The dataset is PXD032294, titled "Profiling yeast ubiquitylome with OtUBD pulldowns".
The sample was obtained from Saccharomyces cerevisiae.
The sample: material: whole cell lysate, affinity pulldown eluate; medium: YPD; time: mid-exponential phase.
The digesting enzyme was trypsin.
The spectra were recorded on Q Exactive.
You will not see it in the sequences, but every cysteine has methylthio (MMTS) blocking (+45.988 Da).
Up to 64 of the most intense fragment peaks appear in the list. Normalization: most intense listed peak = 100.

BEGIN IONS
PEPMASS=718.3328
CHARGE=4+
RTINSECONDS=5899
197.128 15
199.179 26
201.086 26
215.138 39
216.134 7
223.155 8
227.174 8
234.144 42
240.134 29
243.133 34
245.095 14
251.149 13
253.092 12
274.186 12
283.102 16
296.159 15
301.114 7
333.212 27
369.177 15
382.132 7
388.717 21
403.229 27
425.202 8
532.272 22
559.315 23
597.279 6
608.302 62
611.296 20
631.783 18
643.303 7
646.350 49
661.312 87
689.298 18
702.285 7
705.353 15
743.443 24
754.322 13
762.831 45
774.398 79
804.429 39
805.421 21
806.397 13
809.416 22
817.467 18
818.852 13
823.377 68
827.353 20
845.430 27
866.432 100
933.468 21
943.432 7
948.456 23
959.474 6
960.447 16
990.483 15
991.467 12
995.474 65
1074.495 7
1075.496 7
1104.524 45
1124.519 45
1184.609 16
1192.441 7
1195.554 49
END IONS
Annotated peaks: {"234.144": "y2", "333.212": "y3", "611.296": "y5", "823.377": "y7", "960.447": "y8", "1074.495": "y9", "631.783": "y11 2+", "689.298": "y12 2+", "762.831": "y13 2+", "827.353": "y14 2+", "227.174": "b2", "608.302": "b5", "705.353": "b6", "804.429": "b7", "933.468": "b8", "990.483": "b9", "1104.524": "b10", "216.134": "y2-H2O", "754.322": "y13-NH3 2+", "818.852": "y14-NH3 2+", "199.179": "a2", "283.102": "int. EGN-H2O", "301.114": "int. EGN", "382.132": "int. EHD", "1075.496": "y9 13C"}
Best match: LIEHDPVEGNLEFDSTNHPDYDVSK
Assignment confidence: 99%
Mods: none
Chemical formula: C125H184N32O46
Explained intensity: 36%
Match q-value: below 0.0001
Protein's organism: Saccharomyces cerevisiae
Precursor neutral mass: 2869.302 Da
Order not fixed by the main ion series: E3-D5, S15-T16, P19-D20, Y21-D22, S24-K25